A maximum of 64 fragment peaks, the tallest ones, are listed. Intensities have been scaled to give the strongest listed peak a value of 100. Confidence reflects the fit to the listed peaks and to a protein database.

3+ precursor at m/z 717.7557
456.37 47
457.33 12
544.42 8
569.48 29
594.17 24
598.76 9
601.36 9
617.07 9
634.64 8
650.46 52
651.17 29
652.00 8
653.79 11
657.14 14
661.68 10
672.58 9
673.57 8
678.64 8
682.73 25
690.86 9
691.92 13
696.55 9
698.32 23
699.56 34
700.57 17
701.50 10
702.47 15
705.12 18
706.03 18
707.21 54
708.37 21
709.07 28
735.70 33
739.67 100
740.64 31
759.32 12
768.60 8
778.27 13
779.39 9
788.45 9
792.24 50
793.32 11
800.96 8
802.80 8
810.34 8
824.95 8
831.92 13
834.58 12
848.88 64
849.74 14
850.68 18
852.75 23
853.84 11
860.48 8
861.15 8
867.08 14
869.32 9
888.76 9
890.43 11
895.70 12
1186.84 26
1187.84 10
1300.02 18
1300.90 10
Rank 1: AVIFVDNAGADIILGIIPLAR 90%
Molecular formula: C100H167N25O27; Mass error: -0.5 ppm; Precursor neutral mass: 2150.245 Da
Annotated peaks:
  456.37 y4
  457.33 y4 isotope
  569.48 y5
  594.17 b12++
  650.46 b13++
  661.68 y13++
  682.73 y6
  707.21 b14++
  735.70 b15++
  739.67 y7
  740.64 y7 isotope
  792.24 b16++
  848.88 b17++
  852.75 y8
  853.84 y8 isotope
  861.15 y17++
  1186.84 b12
  1187.84 b12 isotope
  1300.02 b13
  1300.90 b13 isotope

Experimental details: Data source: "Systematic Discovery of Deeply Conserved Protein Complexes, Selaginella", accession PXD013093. The sample originates from Selaginella moellendorffii. Conditions of this sample: run type: fraction series; material: green tissue; extract: native protein extract, size exclusion chromatography; fraction: SEC fraction 26. Protease: trypsin. Analysis was carried out on Orbitrap Fusion Lumos. Fragment tolerance: 0.5 m/z.